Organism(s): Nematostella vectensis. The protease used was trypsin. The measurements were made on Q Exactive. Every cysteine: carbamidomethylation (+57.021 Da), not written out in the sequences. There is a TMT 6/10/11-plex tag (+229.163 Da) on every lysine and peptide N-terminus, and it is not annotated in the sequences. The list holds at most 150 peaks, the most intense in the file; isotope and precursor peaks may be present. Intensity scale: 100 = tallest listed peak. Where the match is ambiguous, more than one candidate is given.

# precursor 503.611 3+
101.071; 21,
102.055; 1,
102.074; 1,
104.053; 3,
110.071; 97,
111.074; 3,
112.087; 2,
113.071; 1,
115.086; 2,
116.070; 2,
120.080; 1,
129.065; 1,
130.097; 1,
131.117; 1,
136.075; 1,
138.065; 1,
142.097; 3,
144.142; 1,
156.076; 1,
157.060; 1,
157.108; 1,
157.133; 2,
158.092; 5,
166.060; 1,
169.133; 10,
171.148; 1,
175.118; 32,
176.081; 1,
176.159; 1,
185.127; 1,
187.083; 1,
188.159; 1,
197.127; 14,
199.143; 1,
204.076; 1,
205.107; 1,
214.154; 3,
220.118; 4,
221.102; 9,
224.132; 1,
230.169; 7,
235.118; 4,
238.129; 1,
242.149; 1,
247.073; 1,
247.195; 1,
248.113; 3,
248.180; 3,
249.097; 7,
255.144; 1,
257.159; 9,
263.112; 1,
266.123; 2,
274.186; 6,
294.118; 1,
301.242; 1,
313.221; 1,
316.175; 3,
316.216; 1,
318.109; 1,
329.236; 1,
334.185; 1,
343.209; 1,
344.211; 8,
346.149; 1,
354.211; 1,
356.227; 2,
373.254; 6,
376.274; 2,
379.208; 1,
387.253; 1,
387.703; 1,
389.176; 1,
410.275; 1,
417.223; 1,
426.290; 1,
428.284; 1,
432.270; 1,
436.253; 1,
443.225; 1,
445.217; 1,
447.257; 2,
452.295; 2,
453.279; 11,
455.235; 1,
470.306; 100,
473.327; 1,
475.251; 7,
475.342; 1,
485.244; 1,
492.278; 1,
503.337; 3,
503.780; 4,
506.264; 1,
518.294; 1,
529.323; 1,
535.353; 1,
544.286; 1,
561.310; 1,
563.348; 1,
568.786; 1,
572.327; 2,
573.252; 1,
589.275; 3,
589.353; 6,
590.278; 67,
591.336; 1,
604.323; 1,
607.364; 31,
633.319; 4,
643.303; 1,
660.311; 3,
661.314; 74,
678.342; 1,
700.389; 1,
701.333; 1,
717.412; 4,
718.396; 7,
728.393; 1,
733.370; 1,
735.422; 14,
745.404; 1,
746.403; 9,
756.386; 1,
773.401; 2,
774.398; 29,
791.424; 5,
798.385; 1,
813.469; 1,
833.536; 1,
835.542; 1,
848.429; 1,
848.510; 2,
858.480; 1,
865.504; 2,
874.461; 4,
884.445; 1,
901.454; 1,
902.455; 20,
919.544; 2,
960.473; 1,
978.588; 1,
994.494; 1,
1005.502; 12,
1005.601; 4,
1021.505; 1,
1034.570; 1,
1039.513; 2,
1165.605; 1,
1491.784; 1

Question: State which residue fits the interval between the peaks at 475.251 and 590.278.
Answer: Difference 115.027, in line with aspartate (D) (residue mass 115.027).

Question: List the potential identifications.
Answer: NMDAIQHPVVR (prob. 99%)

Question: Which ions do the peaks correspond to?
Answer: 101.071 -> imm(Q), 102.074 -> imm(Q) iso1, 104.053 -> imm(M), 110.071 -> imm(H), 111.074 -> imm(H) iso1, 112.087 -> imm(R-NH3), 157.108 -> y1-H2O, 157.133 -> internal AI-CO, 158.092 -> y1-NH3, 169.133 -> internal PV-CO, 171.148 -> internal VV-CO, 175.118 -> y1, 185.127 -> internal AI, 197.127 -> internal PV, 199.143 -> internal VV, 214.154 -> internal IQ-CO, 230.169 -> cleaved tag, 235.118 -> internal HP, 238.129 -> internal QH-CO, 242.149 -> internal IQ, 247.073 -> internal MD, 257.159 -> y2-NH3, 266.123 -> internal QH, 274.186 -> y2, 316.216 -> a1, 318.109 -> internal MDA, 334.185 -> internal HPV, 344.211 -> b1, 356.227 -> y3-NH3, 373.254 -> y3, 379.208 -> internal IQH, 447.257 -> a2, 452.295 -> y4-H2O, 453.279 -> y4-NH3, 470.306 -> y4, 475.251 -> b2, 568.786 -> b8++, 573.252 -> b3-NH3, 590.278 -> b3, 607.364 -> y5, 633.319 -> a4, 643.303 -> b4-H2O, 661.314 -> b4, 718.396 -> y6-NH3, 735.422 -> y6, 746.403 -> a5, 756.386 -> b5-H2O, 774.398 -> b5, 848.510 -> y7, 874.461 -> a6, 884.445 -> b6-H2O, 902.455 -> b6, 919.544 -> y8, 1021.505 -> b7-H2O, 1034.570 -> y9, 1039.513 -> b7, 1165.605 -> y10

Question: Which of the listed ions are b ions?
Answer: b1, b2, b3, b4, b5, b6, b7 and b8.